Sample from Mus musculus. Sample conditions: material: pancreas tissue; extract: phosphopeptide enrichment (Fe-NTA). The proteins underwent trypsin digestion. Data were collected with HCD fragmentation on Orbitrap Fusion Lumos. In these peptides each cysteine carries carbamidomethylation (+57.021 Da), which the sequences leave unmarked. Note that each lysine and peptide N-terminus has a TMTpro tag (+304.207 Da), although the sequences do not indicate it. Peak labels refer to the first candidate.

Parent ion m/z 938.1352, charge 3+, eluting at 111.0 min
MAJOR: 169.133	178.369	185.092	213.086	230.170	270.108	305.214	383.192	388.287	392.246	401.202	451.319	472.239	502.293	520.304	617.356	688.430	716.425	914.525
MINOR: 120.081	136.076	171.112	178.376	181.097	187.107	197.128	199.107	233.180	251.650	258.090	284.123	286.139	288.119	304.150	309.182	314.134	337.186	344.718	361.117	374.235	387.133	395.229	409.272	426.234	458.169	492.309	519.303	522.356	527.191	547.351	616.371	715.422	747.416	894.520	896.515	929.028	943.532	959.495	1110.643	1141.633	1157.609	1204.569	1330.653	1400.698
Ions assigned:
| m/z | ion |
|---|---|
| 169.133 | internal-PV-CO |
| 171.112 | y2-H2O |
| 181.097 | internal-PT-H2O |
| 185.092 | internal-PD-CO |
| 197.128 | internal-PV |
| 199.107 | internal-PT |
| 213.086 | internal-PD |
| 258.090 | internal-PC |
| 270.108 | internal-PDG |
| 284.123 | internal-APD |
| 286.139 | y3-H2O |
| 304.150 | y3 |
| 305.214 | intact tag |
| 361.117 | internal-CEA |
| 383.192 | y4-H2O |
| 387.133 | internal-PCE |
| 392.246 | b1 |
| 395.229 | internal-PVPT |
| 401.202 | y4 |
| 458.169 | internal-PCEA |
| 472.239 | y5 |
| 492.309 | a2 |
| 502.293 | b2-H2O |
| 520.304 | b2 |
| 547.351 | internal-NK |
| 617.356 | b3 |
| 688.430 | a4 |
| 716.425 | b4 |
| 894.520 | b11(2+) |
| 896.515 | b6-H2O |
| 914.525 | b6 |
| 929.028 | b12-H3PO4(2+) |
| 1110.643 | b8 |
| 1157.609 | b16-H3PO4(2+) |
Rank 1: SQPVPTPVMNKS[Phospho]PCEAPDGL [very strong, 99%]
Modified residues: phosphorylation on S12
Formula: C106[13C]14H197N26[15N]4O40PS2
Monoisotopic mass: 2811.3833 Da
Mass error: +0.1 ppm
Explained intensity: 77%
Bond coverage: 10 of 19
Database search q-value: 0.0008
From protein: Glutamate-rich protein 5 (Erich5, Q8K0S2)
Protein's organism: Mus musculus
Precursor neutral mass: 2811.384 Da
Specificity: one end was not made by the enzyme